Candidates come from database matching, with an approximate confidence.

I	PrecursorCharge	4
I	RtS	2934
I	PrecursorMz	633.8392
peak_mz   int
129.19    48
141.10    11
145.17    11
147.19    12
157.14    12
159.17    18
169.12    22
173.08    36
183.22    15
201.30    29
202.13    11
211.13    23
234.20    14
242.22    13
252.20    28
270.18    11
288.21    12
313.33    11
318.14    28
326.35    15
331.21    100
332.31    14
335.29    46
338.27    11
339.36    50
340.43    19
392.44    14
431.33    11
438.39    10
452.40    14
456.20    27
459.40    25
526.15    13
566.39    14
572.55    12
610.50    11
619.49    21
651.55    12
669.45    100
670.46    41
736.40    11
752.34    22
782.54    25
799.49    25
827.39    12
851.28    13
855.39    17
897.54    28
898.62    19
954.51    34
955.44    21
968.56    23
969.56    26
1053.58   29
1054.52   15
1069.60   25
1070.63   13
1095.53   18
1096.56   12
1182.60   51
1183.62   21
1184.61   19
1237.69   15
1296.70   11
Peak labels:
m/z 147.19: y1
m/z 234.20: y2
m/z 331.21: y3
m/z 459.40: y4
m/z 669.45: y6
m/z 335.29: y6 2+
m/z 782.54: y7
m/z 897.54: y8
m/z 968.56: y9
m/z 1069.60: y10
m/z 1237.69: y12
m/z 619.49: y12 2+
m/z 431.33: b4
m/z 129.19: y1-H2O
m/z 610.50: y12-H2O 2+
m/z 183.22: b2-H2O
m/z 173.08: a2
m/z 288.21: a3
m/z 159.17: W immonium
m/z 670.46: y6 isotope
m/z 898.62: y8 isotope
m/z 1070.63: y10 isotope
Candidates:
1. ISDDLWTHVVEPATADLPLKPSK (99%)
PTMs: none
Monoisotopic mass: 2531.3272 Da
Explained intensity: 45%
Cleavages seen: 11 of 22
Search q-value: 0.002

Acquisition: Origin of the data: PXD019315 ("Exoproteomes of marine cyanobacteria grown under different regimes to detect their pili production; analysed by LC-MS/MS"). The sample comes from Synechococcus sp. Sample conditions: strain: WH7803; genotype: wild type; medium: ASW medium. The protease used was trypsin. Setup: Orbitrap Fusion, HCD. Expect fragment mass errors of up to 0.5 m/z.